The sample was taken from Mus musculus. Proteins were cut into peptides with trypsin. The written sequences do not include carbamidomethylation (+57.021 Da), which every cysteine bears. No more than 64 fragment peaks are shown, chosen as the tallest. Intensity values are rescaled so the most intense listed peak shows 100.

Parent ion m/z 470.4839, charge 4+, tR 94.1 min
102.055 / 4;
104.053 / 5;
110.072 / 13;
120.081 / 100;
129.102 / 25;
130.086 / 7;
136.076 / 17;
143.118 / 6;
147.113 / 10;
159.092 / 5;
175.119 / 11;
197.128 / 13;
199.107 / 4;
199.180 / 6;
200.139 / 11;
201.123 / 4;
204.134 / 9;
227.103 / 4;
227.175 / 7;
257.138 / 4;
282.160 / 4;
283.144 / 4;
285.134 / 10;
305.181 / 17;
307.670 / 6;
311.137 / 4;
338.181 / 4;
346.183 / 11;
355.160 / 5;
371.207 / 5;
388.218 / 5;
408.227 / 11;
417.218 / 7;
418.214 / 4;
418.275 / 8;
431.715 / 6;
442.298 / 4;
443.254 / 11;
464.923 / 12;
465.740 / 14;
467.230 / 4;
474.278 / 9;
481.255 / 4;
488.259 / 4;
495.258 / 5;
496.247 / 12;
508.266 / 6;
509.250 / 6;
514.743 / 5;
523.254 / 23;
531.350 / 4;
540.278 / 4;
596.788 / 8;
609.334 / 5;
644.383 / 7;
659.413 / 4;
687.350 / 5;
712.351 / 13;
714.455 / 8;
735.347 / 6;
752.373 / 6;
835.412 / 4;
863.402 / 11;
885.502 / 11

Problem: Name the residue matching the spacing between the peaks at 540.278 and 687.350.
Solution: The gap equals 147.072 and corresponds to phenylalanine (F), which has a residue mass of 147.068.

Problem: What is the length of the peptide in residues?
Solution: 16 residues long.

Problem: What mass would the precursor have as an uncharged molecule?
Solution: Evaluating 4 × (m/z − 1.00728) gives 1877.906 Da.

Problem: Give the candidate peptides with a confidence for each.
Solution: TKYFFFDDGNGLKGNR
Confidence: 0.99

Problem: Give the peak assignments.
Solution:
  120.081 imm(F)
  523.254 y10^2
  136.076 imm(Y)
  465.740 y9^2
  346.183 y3
  408.227 y8^2
  175.119 y1
  474.278 y4
  596.788 y11^2
  644.383 y6
  735.347 y13-NH3^2
  371.207 y7-NH3^2
  687.350 b5
  514.743 y10-NH3^2
  540.278 b4
  311.137 YF internal
  283.144 YF-CO internal
Likely also present: QLFHPEQLITGK (3+, m/z 470.93): y1 147.113, y2 204.134, y3 305.181, y5 531.350, b6 752.373, y8 885.502